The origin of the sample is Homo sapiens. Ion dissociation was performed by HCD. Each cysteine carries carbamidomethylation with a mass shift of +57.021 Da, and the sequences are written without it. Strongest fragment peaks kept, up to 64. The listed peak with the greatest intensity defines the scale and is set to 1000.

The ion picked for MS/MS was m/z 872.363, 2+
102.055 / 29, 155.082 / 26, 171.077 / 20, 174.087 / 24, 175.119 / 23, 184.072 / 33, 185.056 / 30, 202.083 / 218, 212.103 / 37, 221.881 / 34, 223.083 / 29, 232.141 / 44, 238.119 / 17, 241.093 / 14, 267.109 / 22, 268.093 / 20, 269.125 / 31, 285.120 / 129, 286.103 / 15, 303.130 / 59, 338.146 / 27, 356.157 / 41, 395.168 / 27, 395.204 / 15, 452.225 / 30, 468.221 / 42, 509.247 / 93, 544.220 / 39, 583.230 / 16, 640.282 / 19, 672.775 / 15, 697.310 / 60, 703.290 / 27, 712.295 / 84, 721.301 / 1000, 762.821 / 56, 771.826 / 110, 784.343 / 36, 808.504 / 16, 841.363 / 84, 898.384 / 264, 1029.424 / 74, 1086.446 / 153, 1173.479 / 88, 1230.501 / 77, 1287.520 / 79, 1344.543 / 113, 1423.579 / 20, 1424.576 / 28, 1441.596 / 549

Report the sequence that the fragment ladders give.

The precursor sits at m/z 872.363 with charge 2+, so the neutral mass is 1742.711 Da.

The y ions, taken from the C-terminus, build up from water plus a proton (19.018):
y1 175.119: +156.101 = R
y2 232.141: +57.022 = G
y3 395.204: +163.063 = Y
y4 452.225: +57.021 = G
y5 509.247: +57.022 = G
y6 640.282: +131.035 = M
y7 697.310: +57.028 = G
y8 784.343: +87.033 = S
y9 841.363: +57.020 = G
y10 898.384: +57.021 = G
y11 1029.424: +131.040 = M
y12 1086.446: +57.022 = G
y13 1173.479: +87.033 = S
y14 1230.501: +57.022 = G
y15 1287.520: +57.019 = G
y16 1344.543: +57.023 = G
y17 1441.596: +97.053 = P
Intact peptide (MH+) less the final y ion: 302.12 = a gap (residues unknown)

The b ladder begins at 1.007 (a proton) and is read from the N-terminus:
b2 202.083: +201.076 = possibly N + S
b3 303.130: +101.047 = T

Reading, N- to C-terminus: (201.076 Da)TPGGGSGMGGSGMGGYGR (unresolved stretches are given as masses).

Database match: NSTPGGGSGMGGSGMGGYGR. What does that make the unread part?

NS accounts for the 201.076 gap (calc. 201.075).
Calculated mass 1742.710 Da; observed 1742.711 Da.

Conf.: confident
Peak annotations: int. PG 155.08; a2 174.09; y1 175.12; b2-H2O 184.07; b2-NH3 185.06; b2 202.08; int. PGG 212.10; y2 232.14; int. PGGG 269.13; b3-H2O 285.12; b3-NH3 286.10; b3 303.13; int. PGGGS 356.16; y3 395.20; y4 452.23; y5 509.25; y6 640.28; y16^2 672.78; y7 697.31; y17-H2O^2 712.30; y17^2 721.30; y18-H2O^2 762.82; y18^2 771.83; y8 784.34; y9 841.36; y10 898.38; y11 1029.42; y12 1086.45; y13 1173.48; y14 1230.50; y15 1287.52; y16 1344.54; y17-H2O 1423.58; y17-NH3 1424.58; y17 1441.60